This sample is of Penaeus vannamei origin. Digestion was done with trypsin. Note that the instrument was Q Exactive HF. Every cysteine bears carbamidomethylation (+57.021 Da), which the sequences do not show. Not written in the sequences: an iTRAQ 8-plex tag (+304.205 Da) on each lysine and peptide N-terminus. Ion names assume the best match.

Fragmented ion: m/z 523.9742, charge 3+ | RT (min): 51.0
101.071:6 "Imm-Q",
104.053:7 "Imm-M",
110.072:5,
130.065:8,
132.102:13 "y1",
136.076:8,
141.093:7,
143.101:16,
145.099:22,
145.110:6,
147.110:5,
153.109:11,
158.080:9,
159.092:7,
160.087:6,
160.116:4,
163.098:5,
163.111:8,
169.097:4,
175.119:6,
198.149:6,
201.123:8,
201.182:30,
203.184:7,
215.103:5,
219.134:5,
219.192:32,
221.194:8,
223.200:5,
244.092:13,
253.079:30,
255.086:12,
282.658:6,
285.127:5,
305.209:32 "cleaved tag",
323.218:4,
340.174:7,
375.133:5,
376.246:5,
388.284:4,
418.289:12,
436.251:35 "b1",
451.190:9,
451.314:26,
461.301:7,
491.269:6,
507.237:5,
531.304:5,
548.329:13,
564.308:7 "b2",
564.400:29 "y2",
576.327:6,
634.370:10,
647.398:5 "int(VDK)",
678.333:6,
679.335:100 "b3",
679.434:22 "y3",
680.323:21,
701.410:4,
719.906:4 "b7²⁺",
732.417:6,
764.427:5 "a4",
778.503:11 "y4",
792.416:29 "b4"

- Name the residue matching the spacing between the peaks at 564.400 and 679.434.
  Gap of 115.034 observed, consistent with residue mass 115.027 for aspartate (D).

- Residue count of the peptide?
  The peptide has 8 residues.

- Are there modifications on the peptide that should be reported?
  No reportable modification.

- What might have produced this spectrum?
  {"MQDLVDKL": "99%"}

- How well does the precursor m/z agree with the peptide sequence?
  The calculated value is m/z 523.9759, and the resulting error is -3.2 ppm.

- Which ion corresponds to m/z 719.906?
  Ion b7²⁺ is the peak at m/z 719.906: the first 7 residues (MQDLVDK), charge 2+.

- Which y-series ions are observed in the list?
  y1, y2, y3 and y4.